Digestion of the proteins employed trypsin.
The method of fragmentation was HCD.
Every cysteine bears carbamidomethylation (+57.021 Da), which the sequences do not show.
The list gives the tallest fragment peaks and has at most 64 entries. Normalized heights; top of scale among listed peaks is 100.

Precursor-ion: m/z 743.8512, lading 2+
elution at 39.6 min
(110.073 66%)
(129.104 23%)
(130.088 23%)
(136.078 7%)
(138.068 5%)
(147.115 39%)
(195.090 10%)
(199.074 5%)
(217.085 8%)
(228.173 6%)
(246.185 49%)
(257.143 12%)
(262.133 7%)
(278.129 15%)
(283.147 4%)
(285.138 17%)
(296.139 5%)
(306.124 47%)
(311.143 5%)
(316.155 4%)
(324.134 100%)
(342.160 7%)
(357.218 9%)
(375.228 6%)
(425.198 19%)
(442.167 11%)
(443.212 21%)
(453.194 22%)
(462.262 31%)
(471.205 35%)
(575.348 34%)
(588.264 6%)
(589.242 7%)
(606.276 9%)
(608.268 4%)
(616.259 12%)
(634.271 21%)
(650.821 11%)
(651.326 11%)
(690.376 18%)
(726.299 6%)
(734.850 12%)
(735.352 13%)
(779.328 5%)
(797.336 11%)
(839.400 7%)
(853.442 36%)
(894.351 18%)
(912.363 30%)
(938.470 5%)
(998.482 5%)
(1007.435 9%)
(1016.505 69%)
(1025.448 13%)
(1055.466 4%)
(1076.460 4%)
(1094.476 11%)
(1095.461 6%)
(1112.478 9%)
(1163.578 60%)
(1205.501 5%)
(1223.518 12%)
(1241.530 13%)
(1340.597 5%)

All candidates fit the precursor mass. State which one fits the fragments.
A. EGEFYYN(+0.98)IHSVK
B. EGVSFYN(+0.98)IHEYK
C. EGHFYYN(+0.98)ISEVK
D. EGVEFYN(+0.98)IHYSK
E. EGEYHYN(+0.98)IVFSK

Candidate C.

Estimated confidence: very high
Labelled peaks: imm(H) (110.073), y1-H2O (129.104), y1-NH3 (130.088), imm(Y) (136.078), y1 (147.115), GH internal (195.090), SE-H2O internal (199.074), SE internal (217.085), y2-H2O (228.173), y2 (246.185), HF-CO internal (257.143), FY-CO internal (283.147), HF internal (285.138), a3 (296.139), b3-H2O (306.124), FY internal (311.143), N(+0.98)IS internal (316.155), b3 (324.134), GHF internal (342.160), y3-H2O (357.218), y3 (375.228), YYN(+0.98) internal (442.167), a4 (443.212), b4-H2O (453.194), y4 (462.262), b4 (471.205), y5 (575.348), a5 (606.276), b5-H2O (616.259), b5 (634.271), y10²⁺ (650.821), y10²⁺ 13C (651.326), y6 (690.376), parent-H2O²⁺ (734.850), parent-H2O²⁺ 13C (735.352), b6-H2O (779.328), b6 (797.336), y7 (853.442), b7-H2O (894.351), b7 (912.363), b8-H2O (1007.435), y8 (1016.505), b8 (1025.448), b9-H2O (1094.476), b9-NH3 (1095.461), b9 (1112.478), y9 (1163.578), b10-H2O (1223.518), b10 (1241.530), b11 (1340.597)